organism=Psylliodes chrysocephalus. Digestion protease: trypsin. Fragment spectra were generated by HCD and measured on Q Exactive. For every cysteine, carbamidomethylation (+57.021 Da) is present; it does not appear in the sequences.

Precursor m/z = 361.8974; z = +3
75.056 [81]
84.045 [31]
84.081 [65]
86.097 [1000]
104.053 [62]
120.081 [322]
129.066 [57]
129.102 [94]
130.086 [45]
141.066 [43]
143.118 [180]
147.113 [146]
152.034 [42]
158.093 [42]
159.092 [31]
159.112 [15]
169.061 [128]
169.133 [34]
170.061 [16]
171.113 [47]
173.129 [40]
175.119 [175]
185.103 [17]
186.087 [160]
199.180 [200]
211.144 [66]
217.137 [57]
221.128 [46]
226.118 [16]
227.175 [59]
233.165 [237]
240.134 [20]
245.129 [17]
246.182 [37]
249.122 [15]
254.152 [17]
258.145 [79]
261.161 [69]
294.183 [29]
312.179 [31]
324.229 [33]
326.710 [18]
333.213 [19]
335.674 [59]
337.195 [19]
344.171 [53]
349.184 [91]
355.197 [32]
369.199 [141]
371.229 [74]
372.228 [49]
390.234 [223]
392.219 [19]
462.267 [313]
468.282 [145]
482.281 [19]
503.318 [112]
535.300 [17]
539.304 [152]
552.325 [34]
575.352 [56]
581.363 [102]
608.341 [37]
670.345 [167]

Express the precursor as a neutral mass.
The neutral mass is 1082.670 Da, from (m/z − 1.00728) × 3.

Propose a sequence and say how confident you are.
{"KEPLLIGSVK": "very high"}

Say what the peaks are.
147.113 y1 +K, 246.182 y2 +V, 333.213 y3 +S, 390.234 y4 +G, 503.318 y5 +I, 258.145 b2 +KE, 355.197 b3 +P, 468.282 b4 +L, 581.363 b5 +L, 129.102 y1-H2O, 130.086 y1-NH3, 372.228 y4-H2O, 240.134 b2-H2O, 324.229 internal PLL, 371.229 internal LIGS, 84.045 immonium E-H2O, 84.081 immonium K-NH3, 86.097 immonium L/I
Probably co-isolated: GQLIMGIGHR (3+), giving 175.119 y1, 186.087 b2, 312.179 y2, 369.199 y3, 482.281 y4, 539.304 y5, 670.345 y6